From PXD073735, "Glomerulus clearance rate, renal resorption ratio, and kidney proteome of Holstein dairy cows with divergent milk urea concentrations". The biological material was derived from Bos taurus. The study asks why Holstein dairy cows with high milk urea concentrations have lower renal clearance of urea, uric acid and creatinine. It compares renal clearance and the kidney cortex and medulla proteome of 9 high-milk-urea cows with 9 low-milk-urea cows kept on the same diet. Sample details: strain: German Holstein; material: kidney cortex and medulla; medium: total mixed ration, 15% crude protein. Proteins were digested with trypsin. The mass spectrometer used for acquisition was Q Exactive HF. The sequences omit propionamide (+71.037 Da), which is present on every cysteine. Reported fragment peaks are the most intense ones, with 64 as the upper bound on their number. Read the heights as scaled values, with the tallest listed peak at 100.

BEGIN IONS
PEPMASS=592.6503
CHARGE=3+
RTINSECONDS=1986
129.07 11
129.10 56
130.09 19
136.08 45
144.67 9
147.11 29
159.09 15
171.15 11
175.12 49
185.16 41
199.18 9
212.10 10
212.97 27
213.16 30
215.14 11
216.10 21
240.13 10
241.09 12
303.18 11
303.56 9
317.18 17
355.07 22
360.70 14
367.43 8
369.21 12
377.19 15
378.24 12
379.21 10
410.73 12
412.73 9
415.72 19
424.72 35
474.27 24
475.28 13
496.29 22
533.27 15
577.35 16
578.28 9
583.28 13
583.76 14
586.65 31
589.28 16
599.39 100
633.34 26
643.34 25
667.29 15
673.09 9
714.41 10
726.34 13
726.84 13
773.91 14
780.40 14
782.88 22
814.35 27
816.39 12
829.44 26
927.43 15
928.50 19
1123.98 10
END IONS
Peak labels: 599.39 [y5]; 175.12 [y1]; 424.72 [b7++]; 586.65 [prec-H2O+++]; 829.44 [y7]; 633.34 [b5]; 496.29 [b4]; 928.50 [y8]; 415.72 [b7-H2O++]; 317.18 [b5++]; 589.28 [b10++]; 360.70 [b6++]; 714.41 [y6]; 240.13 [b4-NH3++]
First choice: RLPEHSQVDDPTLLR
ID confidence: 0.99
Calculated mass: 1774.9326 Da
Matched intensity: 34%
Backbone bonds with an ion: 8 of 14
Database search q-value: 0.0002
Order not fixed by the main ion series: R1-E4, P11-L14